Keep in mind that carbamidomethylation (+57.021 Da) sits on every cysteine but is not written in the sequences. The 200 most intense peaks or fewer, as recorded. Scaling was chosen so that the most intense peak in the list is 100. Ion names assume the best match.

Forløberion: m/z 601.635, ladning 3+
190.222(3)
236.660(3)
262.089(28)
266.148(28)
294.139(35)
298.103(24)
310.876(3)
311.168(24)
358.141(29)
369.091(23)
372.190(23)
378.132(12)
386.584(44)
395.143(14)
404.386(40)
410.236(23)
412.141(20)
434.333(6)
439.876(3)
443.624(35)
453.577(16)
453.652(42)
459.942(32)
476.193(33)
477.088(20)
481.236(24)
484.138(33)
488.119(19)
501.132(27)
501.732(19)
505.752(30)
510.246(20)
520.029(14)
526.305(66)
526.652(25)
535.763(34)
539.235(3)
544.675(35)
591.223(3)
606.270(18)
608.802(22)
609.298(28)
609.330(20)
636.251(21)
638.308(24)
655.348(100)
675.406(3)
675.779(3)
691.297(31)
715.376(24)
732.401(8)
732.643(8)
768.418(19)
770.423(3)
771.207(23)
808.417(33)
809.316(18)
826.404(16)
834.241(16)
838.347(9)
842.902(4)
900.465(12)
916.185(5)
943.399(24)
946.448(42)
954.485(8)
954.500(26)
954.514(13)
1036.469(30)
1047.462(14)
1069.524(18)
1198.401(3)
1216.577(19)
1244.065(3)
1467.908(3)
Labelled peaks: 655.348: y5 | 526.305: y4 | 946.448: b8-H2O | 358.141: b3-NH3 | 262.089: b2 | 609.298: y10++ isotope | 954.500: y8 | 311.168: b3-CH4SO | 481.236: int. EHLT | 410.236: b4-CH4SO | 608.802: y10++ | 1216.577: y10 | 1069.524: y9 | 378.132: int. FDD
Possible peptides: {"M[Oxidation]NLVLFDDALEHLTR": "90%"}
Calculated monoisotopic mass: 1801.9033 Da; Share of listed intensity explained: 29%; Cleavages seen: 6 of 14; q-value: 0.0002; Precursor neutral mass: 1801.883 Da

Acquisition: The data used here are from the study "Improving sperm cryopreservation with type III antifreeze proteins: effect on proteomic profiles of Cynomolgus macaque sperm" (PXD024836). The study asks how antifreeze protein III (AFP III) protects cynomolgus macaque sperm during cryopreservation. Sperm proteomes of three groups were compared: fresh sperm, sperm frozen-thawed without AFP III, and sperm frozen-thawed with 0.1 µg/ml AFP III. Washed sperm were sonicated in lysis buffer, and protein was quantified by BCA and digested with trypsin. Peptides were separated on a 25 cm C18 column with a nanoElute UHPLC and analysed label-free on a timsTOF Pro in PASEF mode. Conditions of this sample: organism: Macaca fascicularis; material: sperm. The proteins had been digested by trypsin. Instrument | timsTOF Pro.